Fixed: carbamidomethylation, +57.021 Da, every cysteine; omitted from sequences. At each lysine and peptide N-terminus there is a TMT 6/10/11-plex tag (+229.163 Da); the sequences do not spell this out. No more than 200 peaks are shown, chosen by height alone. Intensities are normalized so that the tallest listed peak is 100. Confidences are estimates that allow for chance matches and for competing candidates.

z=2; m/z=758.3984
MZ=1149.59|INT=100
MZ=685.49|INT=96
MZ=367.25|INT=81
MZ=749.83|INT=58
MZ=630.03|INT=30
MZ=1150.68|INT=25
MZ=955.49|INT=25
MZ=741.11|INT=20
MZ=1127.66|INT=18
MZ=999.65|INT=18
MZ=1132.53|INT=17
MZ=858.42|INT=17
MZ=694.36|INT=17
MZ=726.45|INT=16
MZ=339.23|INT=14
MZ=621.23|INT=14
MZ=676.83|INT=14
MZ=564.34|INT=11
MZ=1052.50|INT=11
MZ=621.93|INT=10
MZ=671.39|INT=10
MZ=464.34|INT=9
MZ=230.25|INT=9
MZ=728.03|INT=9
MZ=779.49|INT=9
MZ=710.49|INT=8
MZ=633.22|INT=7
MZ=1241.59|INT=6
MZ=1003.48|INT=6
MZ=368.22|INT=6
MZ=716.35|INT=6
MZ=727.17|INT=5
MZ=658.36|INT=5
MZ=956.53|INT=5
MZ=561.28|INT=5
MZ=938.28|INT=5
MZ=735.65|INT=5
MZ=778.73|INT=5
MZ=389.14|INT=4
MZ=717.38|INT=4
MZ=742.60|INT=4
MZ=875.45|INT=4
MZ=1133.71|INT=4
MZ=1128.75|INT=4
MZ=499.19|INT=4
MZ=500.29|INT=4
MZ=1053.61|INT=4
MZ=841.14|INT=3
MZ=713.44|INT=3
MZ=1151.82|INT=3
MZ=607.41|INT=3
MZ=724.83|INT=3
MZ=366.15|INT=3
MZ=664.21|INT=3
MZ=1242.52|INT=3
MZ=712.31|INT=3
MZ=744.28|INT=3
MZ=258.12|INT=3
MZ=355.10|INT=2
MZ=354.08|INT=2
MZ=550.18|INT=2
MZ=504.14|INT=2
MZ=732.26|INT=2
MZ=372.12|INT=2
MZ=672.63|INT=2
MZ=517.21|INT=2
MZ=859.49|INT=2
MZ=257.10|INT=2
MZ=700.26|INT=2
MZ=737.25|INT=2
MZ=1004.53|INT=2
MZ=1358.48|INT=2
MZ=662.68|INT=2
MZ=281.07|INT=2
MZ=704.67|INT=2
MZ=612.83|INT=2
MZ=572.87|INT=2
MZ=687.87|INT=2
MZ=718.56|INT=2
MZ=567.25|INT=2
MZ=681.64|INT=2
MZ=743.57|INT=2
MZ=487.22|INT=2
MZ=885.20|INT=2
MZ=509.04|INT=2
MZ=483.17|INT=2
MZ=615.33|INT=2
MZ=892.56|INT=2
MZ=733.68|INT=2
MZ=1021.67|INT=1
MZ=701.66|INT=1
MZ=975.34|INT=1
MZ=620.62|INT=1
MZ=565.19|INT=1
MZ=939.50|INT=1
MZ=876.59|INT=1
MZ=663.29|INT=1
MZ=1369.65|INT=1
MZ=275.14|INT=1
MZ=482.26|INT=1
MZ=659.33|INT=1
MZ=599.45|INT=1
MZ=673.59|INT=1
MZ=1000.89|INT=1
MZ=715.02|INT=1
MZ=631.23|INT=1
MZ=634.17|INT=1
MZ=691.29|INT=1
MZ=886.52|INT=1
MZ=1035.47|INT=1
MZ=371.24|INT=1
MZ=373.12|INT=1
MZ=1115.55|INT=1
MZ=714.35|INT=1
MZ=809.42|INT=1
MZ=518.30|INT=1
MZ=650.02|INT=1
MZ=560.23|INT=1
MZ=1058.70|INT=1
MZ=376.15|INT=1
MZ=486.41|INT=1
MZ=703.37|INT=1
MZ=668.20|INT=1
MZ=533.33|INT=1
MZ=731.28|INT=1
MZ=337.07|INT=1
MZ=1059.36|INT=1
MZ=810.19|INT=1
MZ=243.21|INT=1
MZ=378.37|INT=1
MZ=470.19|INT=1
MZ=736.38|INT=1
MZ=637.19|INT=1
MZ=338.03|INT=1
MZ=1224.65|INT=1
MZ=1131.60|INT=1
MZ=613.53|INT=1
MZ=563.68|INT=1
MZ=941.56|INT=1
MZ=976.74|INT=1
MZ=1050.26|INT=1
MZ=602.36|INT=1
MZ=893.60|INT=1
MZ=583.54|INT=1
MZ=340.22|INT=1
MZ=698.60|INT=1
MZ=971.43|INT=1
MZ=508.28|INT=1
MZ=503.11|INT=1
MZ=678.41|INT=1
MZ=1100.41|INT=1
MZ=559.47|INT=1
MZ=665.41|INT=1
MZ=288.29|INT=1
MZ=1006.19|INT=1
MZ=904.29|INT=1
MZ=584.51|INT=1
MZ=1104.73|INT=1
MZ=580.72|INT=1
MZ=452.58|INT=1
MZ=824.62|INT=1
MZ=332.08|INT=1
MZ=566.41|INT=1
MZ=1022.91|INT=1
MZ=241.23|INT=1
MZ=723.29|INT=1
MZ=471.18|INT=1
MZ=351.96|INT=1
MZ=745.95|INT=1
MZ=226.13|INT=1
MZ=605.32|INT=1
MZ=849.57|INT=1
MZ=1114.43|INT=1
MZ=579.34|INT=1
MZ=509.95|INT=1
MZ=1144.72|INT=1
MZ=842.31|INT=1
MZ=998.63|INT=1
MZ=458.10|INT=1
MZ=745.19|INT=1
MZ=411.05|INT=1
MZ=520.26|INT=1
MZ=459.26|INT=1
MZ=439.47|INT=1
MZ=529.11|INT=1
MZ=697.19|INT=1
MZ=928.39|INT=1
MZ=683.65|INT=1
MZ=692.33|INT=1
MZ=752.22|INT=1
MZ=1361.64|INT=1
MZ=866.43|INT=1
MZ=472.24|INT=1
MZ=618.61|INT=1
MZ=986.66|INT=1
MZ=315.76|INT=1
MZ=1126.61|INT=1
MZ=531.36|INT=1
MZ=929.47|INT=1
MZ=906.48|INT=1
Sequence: HPPPPPFQNQQ
Assignment confidence: 99%
Competing matches: none found
Explained intensity: 60%; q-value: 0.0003; Protein: Proline-rich protein 4 (PRR4, Q16378); Measured neutral mass: 1514.782 Da; Order not shown by the fragments: P5-F7
Identified fragments:
257.10  y(2)-18
258.12  y(2)-17
339.23  a(1)
367.25  b(1)
368.22  b(1) M+1
389.14  y(3)
464.34  b(2)
499.19  y(4)-18
517.21  y(4)
518.30  y(4) M+1
561.28  b(3)
564.34  b(8)(2+)
658.36  b(4)
659.33  b(4) M+1
685.49  b(10)(2+)
744.28  y(6)-17
745.19  y(6)-17 M+1
749.83  prec-18(2+)
858.42  y(7)
859.49  y(7) M+1
955.49  y(8)
956.53  y(8) M+1
999.65  b(7)
1052.50  y(9)
1053.61  y(9) M+1
1127.66  b(8)
1128.75  b(8) M+1
1132.53  y(10)-17
1133.71  y(10)-17 M+1
1149.59  y(10)
1150.68  y(10) M+1
1241.59  b(9)
1242.52  b(9) M+1

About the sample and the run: The sample is from Homo sapiens. Sample conditions: material: bronchoalveolar lavage fluid supernatant; mixed groups: active TB pretreatment and end of treatment in one TMT set; extract: albumin and IgG depleted, C18 StageTip fractionated peptides; fraction: fraction 4. The proteins had been digested by trypsin. The measurements used Orbitrap Fusion Lumos as the mass spectrometer and CID for fragmentation. Fragment m/z values are accurate only to about 0.5.